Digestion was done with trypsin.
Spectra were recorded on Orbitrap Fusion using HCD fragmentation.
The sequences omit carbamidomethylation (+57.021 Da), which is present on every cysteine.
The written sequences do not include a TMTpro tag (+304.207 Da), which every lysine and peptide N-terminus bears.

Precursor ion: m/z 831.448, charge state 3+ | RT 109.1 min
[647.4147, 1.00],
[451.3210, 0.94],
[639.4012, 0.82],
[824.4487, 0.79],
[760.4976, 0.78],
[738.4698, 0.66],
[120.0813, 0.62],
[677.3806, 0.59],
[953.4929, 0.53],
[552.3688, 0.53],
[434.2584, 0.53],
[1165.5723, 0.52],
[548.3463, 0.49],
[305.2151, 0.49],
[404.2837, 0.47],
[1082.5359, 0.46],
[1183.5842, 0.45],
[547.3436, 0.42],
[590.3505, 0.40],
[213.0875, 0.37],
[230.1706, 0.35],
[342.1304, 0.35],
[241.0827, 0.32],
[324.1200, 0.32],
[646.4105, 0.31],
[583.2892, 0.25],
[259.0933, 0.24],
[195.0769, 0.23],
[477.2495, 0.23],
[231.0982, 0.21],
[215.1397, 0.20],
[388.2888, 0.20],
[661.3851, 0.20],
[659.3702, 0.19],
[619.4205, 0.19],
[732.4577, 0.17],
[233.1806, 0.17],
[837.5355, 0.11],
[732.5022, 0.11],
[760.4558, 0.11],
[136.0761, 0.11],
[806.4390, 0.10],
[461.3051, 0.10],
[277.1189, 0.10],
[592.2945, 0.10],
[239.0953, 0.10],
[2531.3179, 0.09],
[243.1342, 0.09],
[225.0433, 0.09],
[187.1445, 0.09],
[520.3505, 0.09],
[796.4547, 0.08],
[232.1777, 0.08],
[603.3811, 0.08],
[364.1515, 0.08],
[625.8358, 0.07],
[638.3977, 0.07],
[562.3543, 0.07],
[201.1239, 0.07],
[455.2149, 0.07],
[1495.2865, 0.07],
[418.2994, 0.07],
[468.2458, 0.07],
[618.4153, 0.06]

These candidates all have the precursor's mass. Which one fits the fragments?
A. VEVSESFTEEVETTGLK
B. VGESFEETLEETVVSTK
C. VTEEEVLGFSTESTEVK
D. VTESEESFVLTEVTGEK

Best fit: B

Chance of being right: 99%
Ion assignments:
451.3210 → y1
639.4012 → y3
824.4487 → b5
738.4698 → y4
120.0813 → immonium F
677.3806 → b4
953.4929 → b6
552.3688 → y2
1165.5723 → b8-H2O
305.2151 → whole tag
404.2837 → b1
1082.5359 → b7
1183.5842 → b8
590.3505 → b3
213.0875 → int(ET-H2O)
241.0827 → int(EE-H2O)
259.0933 → int(EE)
231.0982 → int(ET)
215.1397 → int(TL)
659.3702 → b4-H2O
837.5355 → y5
806.4390 → b5-H2O
461.3051 → b2
277.1189 → int(FE)
243.1342 → int(LE)
187.1445 → int(TL-CO)
796.4547 → a5
364.1515 → int(ESF)
562.3543 → a3
201.1239 → int(TV)